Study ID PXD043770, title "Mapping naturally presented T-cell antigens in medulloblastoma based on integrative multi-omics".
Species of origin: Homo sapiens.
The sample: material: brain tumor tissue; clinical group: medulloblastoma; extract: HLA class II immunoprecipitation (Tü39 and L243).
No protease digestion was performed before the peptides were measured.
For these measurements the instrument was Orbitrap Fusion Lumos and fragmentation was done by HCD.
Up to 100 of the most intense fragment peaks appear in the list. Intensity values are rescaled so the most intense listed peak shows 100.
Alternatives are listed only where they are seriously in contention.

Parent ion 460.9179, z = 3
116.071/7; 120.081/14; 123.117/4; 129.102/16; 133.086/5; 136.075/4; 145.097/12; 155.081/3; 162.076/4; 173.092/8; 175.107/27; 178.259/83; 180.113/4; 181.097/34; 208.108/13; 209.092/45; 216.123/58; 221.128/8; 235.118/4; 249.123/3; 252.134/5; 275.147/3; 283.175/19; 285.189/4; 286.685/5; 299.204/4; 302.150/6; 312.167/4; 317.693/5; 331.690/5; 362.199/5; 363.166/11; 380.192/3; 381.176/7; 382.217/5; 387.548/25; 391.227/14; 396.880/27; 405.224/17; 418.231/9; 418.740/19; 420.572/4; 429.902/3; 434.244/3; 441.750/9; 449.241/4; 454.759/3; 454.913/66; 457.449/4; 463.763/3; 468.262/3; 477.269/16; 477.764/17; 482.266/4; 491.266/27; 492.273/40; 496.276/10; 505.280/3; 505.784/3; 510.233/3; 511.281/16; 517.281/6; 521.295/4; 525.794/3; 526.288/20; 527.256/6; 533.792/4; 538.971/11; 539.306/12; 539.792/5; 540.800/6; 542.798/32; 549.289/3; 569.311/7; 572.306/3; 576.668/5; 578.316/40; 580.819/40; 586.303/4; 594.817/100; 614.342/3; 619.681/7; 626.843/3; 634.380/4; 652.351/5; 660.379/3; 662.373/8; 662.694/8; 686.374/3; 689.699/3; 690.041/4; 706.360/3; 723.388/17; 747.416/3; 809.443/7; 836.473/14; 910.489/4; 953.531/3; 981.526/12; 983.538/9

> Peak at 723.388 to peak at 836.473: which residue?
The distance between the peaks is 113.085, which fits the residue mass of leucine or isoleucine (L/I), 113.084.

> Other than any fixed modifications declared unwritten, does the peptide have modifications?
No modifications to list.

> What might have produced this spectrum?
QPATFLARSPHVG
Assignment confidence: firm, 99%

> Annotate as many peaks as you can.
120.08	imm(F)
145.10	int AT-CO
155.08	int AT-H2O
173.09	int AT
175.11	y2
208.11	b2-H2O
209.09	b2-NH3
221.13	int TF-CO
235.12	int PH
249.12	int TF
312.17	y3
362.20	y7++
380.19	b4-H2O
381.18	b4-NH3
418.23	y12+++
418.74	y8++
434.24	b8-H2O++
454.91	precursor-H2O+++
477.76	b9-H2O++
492.27	y9++
526.29	b10-H2O++
527.26	b5-H2O
533.79	y10-H2O++
542.80	y10++
569.31	y11-H2O++
578.32	y11++
594.82	b11-H2O++
626.84	y12++
652.35	y6
706.36	y7-NH3
723.39	y7
836.47	y8
983.54	y9